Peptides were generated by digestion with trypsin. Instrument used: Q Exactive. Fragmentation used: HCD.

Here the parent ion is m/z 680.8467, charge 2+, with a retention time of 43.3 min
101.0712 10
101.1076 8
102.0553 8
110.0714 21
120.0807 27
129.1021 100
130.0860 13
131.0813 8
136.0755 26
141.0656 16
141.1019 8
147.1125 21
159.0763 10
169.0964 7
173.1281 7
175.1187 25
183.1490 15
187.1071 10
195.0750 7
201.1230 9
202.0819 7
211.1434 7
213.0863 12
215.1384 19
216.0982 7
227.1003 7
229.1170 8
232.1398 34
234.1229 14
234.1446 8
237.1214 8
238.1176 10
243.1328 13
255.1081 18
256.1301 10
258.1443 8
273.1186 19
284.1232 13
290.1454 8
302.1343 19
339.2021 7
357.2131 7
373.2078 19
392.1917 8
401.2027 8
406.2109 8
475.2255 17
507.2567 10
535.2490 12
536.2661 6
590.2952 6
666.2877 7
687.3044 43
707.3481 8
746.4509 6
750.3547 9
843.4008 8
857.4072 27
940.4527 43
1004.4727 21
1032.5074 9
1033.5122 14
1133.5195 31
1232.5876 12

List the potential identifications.
1. KVEFGLPDQDGR	99%

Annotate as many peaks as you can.
  101.0712 imm Q
  101.1076 a1+
  102.0553 imm E
  120.0807 imm F
  175.1187 y1+
  211.1434 b2-NH3+
  232.1398 y2+
  339.2021 b3-H2O+
  357.2131 b3+
  475.2255 y4+
  687.3044 y6+
  857.4072 y8+
  1004.4727 y9+
  1133.5195 y10+
  1232.5876 y11+